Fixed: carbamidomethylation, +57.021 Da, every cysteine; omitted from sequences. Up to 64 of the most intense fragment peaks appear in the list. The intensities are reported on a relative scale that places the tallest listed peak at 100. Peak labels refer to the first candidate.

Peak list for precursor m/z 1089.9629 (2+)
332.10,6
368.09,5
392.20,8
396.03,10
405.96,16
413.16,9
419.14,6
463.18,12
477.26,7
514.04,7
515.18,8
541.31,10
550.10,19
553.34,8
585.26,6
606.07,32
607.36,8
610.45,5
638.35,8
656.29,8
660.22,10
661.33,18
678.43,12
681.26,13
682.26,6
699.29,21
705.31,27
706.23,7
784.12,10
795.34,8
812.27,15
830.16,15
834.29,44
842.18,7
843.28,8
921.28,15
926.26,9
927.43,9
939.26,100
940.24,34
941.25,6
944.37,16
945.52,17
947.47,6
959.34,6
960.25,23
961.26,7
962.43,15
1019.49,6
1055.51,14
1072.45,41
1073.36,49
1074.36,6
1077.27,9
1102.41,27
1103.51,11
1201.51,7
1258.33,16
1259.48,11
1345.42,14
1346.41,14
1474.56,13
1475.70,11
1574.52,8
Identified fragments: 656.29 y5+; 842.18 y7+ +GE; 939.26 y8+ +P; 1102.41 y9+ +Y; 1201.51 y10+ +V; 1258.33 y11+ +G; 1345.42 y12+ +S; 1474.56 y13+ +E; 405.96 b3+ +[Gln->pyro-Glu]-QYM; 477.26 b4+ +A; 606.07 b5+ +E; 705.31 b6+ +V; 834.29 b7+ +E; 921.28 b8+ +S; 1077.27 b10+ +GV; 960.25 b9-H2O+; 706.23 b6+ M+1; 940.24 y8+ M+1; 1103.51 y9+ M+1; 1259.48 y11+ M+1; 1346.41 y12+ M+1; 1475.70 y13+ M+1
Best match: [Gln->pyro-Glu]-QYMAEVESGVYPGEEHSFH (0.99)
Modified residues: cyclisation to pyroglutamate on the N-terminus | Molecular formula: C97H131N23O33S | Monoisotopic mass: 2177.9000 Da | Error: +5.1 ppm | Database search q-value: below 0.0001 | Taxon: Escherichia coli

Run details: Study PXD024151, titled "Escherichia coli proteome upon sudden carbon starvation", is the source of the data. The sample was prepared from Escherichia coli. Sample conditions: material: cells. Peptides were produced with trypsin as the protease. Fragmentation by CID; spectra measured on LTQ Orbitrap Elite. The fragment scans are low resolution (about ±0.5 m/z).